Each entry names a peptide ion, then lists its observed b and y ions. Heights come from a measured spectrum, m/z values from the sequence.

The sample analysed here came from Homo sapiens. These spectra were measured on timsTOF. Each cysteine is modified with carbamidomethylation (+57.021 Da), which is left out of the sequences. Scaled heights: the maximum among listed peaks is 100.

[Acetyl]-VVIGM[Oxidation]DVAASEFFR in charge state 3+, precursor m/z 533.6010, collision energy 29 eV
469.256: 97% [y3] | 598.298: 22% [y4] | 685.330: 100% [y5] | 756.367: 62% [y6] | 827.405: 49% [y7]
1041.500: 38% [y9]

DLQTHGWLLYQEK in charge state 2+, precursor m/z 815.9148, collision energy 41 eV
357.177: 100% [b3] | 404.214: 76% [y3] | 458.225: 10% [b4] | 567.277: 35% [y4] | 595.283: 32% [b5]
652.305: 52% [b6] | 680.361: 47% [y5] | 793.445: 71% [y6] | 838.384: 65% [b7] | 951.468: 42% [b8]
979.525: 60% [y7] | 1036.546: 22% [y8] | 1064.552: 48% [b9] | 1173.605: 40% [y9] | 1227.616: 50% [b10]
1274.653: 11% [y10] | 1355.674: 61% [b11]

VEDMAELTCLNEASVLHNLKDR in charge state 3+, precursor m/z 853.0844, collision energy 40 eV
229.118: 40% [b2] | 344.145: 96% [b3] | 475.186: 21% [b4] | 531.325: 53% [y4] | 546.223: 30% [b5]
641.349: 36% [y11 2+] | 645.368: 25% [y5] | 675.265: 35% [b6] | 698.371: 58% [y12 2+] | 754.913: 100% [y13 2+]
782.427: 29% [y6] | 788.349: 30% [b7] | 834.928: 10% [y14 2+] | 885.452: 45% [y15 2+] | 889.397: 22% [b8]
895.511: 5% [y7] | 941.994: 90% [y16 2+] | 994.579: 22% [y8] | 1006.515: 42% [y17 2+] | 1042.034: 22% [y18 2+]
1107.554: 40% [y19 2+] | 1152.648: 11% [y10] | 1165.067: 27% [y20 2+] | 1229.589: 28% [y21 2+] | 1395.734: 31% [y12]

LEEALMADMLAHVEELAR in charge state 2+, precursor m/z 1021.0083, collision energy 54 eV
243.134: 34% [b2] | 359.240: 100% [y3] | 372.177: 32% [b3] | 443.214: 63% [b4] | 488.283: 37% [y4]
556.298: 14% [b5] | 617.325: 26% [y5] | 716.394: 25% [y6] | 758.375: 32% [b7] | 853.453: 19% [y7]
873.402: 19% [b8] | 924.490: 26% [y8] | 1004.443: 22% [b9] | 1168.614: 21% [y10] | 1283.641: 8% [y11]
1354.678: 13% [y12]

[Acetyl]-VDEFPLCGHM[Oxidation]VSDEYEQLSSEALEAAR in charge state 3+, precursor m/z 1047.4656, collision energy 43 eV
317.193: 27% [y3] | 380.203: 61% [y7 2+] | 559.320: 30% [y5] | 630.357: 48% [y6] | 652.328: 55% [y12 2+]
759.400: 41% [y7] | 846.432: 96% [y8] | 933.464: 100% [y9] | 1046.548: 29% [y10] | 1097.472: 48% [b9]
1174.606: 7% [y11]